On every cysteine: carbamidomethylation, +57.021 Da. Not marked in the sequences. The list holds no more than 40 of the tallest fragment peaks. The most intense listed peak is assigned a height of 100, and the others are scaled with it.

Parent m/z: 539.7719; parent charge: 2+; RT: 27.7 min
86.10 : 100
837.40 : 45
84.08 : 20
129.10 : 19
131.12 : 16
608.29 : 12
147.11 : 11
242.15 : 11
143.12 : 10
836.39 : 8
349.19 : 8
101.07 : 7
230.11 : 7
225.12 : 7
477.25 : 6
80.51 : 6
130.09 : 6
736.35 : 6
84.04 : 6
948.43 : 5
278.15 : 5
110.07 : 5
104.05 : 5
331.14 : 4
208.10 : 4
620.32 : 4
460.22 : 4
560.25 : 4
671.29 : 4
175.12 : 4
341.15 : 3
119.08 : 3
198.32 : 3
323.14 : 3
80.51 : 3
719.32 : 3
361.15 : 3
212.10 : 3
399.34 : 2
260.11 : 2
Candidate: IQTQMQAMK
ID confidence: confident
Mods: none | Elemental formula: C44H79N13O14S2 | Monoisotopic mass: 1077.5311 Da | Precursor error: -1.7 ppm | Matched intensity: 79% | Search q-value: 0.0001 | From protein: Calcium-transporting ATPase (A0A5K4F3X6) | Species: Schistosoma mansoni | Precursor neutral mass: 1077.529 Da | Residues the ladder does not order: I1-Q2
Peaks accounted for:
y1 +K: 147.11
y2 +M: 278.15
y3 +A: 349.19
y4 +Q: 477.25
y5 +M: 608.29
y6 +Q: 736.35
y7 +T: 837.40
b2 +IQ: 242.15
y1-H2O: 129.10
y1-NH3: 130.09
y4-NH3: 460.22
y6-NH3: 719.32
y8-NH3: 948.43
b2-NH3: 225.12
int(QT-H2O): 212.10
int(QT): 230.11
int(QM): 260.11
int(MQA): 331.14
int(TQM): 361.15
imm Q-NH3: 84.04
imm K-NH3: 84.08
imm L/I: 86.10
imm Q: 101.07
imm M: 104.05

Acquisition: Sample: Schistosoma mansoni. Conditions of this sample: material: esophageal fragment; time: adult, 45 days after mouse infection. Digested with trypsin.